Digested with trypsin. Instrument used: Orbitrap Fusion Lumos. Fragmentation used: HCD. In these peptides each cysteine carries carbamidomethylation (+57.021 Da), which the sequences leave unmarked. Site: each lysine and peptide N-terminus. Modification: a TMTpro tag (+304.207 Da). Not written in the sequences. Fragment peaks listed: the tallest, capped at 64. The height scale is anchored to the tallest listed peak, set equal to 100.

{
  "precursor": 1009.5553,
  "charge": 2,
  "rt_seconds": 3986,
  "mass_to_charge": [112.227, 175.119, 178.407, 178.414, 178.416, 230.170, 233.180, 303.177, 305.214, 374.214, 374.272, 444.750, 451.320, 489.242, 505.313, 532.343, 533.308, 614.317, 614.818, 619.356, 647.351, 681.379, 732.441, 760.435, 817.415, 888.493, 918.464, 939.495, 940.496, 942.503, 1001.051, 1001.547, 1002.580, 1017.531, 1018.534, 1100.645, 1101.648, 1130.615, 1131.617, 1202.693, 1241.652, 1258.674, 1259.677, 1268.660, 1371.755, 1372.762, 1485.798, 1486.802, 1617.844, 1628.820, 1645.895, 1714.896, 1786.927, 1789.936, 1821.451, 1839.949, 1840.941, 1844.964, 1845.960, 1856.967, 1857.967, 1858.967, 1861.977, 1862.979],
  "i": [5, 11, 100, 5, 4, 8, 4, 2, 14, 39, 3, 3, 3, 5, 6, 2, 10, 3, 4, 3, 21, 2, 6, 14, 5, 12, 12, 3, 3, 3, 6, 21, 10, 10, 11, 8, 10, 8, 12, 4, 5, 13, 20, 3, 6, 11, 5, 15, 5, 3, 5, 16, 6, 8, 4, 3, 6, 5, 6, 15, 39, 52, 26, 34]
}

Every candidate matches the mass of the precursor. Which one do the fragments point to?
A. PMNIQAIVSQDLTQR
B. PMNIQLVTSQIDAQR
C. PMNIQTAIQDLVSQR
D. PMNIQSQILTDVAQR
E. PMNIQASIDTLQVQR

Answer: B (PMNIQLVTSQIDAQR). b and y ions matched in the spectrum: 10 for A, 16 for B, 10 for C, 11 for D and 10 for E.

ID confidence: very strong, 99%
Ions assigned: 175.119 [y1] | 303.177 [y2] | 305.214 [intact tag] | 374.214 [y3] | 374.272 [a1] | 489.242 [y4] | 505.313 [a2] | 533.308 [b2] | 619.356 [a3] | 647.351 [b3] | 732.441 [a4] | 760.435 [b4] | 817.415 [y7] | 888.493 [b5] | 918.464 [y8] | 1017.531 [y9] | 1018.534 [y9 isotope] | 1100.645 [b7] | 1101.648 [b7 isotope] | 1130.615 [y10] | 1241.652 [y11-NH3] | 1258.674 [y11] | 1371.755 [y12] | 1485.798 [y13]